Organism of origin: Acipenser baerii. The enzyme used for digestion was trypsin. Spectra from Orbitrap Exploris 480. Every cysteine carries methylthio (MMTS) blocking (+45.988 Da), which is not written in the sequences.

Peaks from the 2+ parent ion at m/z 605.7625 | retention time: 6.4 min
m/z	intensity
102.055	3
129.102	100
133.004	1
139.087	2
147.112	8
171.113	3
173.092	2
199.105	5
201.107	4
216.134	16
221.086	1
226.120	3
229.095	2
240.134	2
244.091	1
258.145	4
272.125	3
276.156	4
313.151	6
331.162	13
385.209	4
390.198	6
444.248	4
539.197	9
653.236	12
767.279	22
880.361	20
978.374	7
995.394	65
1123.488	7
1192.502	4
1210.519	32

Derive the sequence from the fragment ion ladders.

Precursor neutral mass is 1209.510 Da (m/z 605.7625, charge state 2+).

Here is the y series, read from the C-terminus and starting from water plus a proton (19.018):
y1 147.112: +128.094 = K
y2 276.156: +129.044 = E
y3 390.198: +114.042 = N
y4 539.197: +148.999 = C(+45.99)
y5 653.236: +114.039 = N
y6 767.279: +114.043 = N
y7 880.361: +113.082 = L/I
y8 995.394: +115.033 = D
y9 1123.488: +128.094 = K
Remaining mass between the last y ion and MH+: 87.03 = S

b ions in order from the N-terminus, measured from a proton (1.007):
b2 216.134: +215.127 = possibly K + S (order not shown)
b3 331.162: +115.028 = D
b4 444.248: +113.086 = L/I

The match is SKDLNNCNEK (calculated mass 1209.512 Da). These steps cannot tell L from I.

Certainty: firm, 99%
Assignments:
- 102.055: E immonium
- 129.102: y(1)-H2O+
- 147.112: y(1)+
- 199.105: b(2)-NH3+
- 216.134: b(2)+
- 229.095: internal-NN
- 244.091: internal-NE
- 258.145: y(2)-H2O+
- 276.156: y(2)+
- 313.151: b(3)-H2O+
- 331.162: b(3)+
- 390.198: y(3)+
- 444.248: b(4)+
- 539.197: y(4)+
- 653.236: y(5)+
- 767.279: y(6)+
- 880.361: y(7)+
- 978.374: y(8)-NH3+
- 995.394: y(8)+
- 1123.488: y(9)+
- 1210.519: parent+